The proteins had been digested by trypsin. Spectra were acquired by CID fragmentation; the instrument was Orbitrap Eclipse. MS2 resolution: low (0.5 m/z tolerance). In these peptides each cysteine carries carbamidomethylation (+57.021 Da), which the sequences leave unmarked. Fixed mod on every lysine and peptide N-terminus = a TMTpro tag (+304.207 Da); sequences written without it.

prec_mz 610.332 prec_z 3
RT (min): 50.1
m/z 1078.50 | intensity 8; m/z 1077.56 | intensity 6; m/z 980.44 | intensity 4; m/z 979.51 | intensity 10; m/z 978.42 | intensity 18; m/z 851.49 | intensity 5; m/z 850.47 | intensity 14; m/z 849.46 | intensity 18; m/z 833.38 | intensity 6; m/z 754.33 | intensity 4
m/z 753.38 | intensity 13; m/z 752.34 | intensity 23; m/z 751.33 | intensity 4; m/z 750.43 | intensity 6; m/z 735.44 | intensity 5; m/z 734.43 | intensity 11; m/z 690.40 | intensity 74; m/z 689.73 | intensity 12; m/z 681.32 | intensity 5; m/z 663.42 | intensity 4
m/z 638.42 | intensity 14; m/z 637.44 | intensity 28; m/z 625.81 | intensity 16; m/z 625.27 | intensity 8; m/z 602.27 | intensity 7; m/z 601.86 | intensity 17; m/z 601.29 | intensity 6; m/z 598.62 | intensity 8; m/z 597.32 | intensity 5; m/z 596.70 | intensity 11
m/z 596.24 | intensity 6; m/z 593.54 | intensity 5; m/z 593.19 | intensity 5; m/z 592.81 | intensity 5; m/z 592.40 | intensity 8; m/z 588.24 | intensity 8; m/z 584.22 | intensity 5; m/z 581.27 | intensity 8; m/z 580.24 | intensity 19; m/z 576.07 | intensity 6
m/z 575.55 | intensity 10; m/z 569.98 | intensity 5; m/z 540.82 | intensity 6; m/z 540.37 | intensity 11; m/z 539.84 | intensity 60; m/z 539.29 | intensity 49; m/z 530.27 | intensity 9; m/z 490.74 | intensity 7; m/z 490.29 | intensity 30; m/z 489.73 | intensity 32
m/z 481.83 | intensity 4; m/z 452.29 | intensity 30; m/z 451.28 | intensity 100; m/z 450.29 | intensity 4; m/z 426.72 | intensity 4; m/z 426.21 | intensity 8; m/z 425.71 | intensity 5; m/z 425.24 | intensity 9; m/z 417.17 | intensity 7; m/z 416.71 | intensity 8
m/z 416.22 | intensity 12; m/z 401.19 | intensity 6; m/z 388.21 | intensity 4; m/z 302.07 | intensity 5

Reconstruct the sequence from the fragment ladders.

At charge 3+, a precursor m/z of 610.332 gives a neutral mass of 1827.974 Da.

y series, reading in from the C-terminus, initial value water plus a proton (19.018):
y1 451.28: +432.26 = K(+304.21)
y2 580.24: +128.96 = E
y3 637.44: +57.20 = G
y4 752.34: +114.90 = D
What is left from the last y ion to MH+: 1076.64 = a stretch that the mass alone does not identify

b series, N-terminal end first, starting from the mass of a proton (1.007):
b? 592.40: +591.39 = perhaps M + R, or T + W, after taking off the terminal +304.21 (order unknown)
b? 663.42: +71.02 = A
b? 750.43: +87.01 = S
b? 849.46: +99.03 = V
b? 978.42: +128.96 = E
b? 1077.56: +99.14 = V

From these steps alone: [591.39]ASVEVDGEK.

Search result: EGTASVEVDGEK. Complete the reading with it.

- [TMTpro]-EGT: calculated 591.319, observed 591.39
Total: 1827.971 Da calculated, 1827.974 Da from the precursor.

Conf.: 99%
Annotated peaks:
451.28  y1 +K
580.24  y2 +E
637.44  y3 +G
752.34  y4 +D
592.40  b3 +EGT
663.42  b4 +A
750.43  b5 +S
849.46  b6 +V
425.24  b6++
978.42  b7 +E
489.73  b7++
1077.56  b8 +V
539.29  b8++
596.70  b9++ +D
625.81  b10++ +G
734.43  y4-H2O
833.38  y5-H2O
416.22  b6-H2O++
530.27  b8-H2O++
452.29  y1 isotope
581.27  y2 isotope
638.42  y3 isotope
735.44  y4-H2O isotope
753.38  y4 isotope
979.51  b7 isotope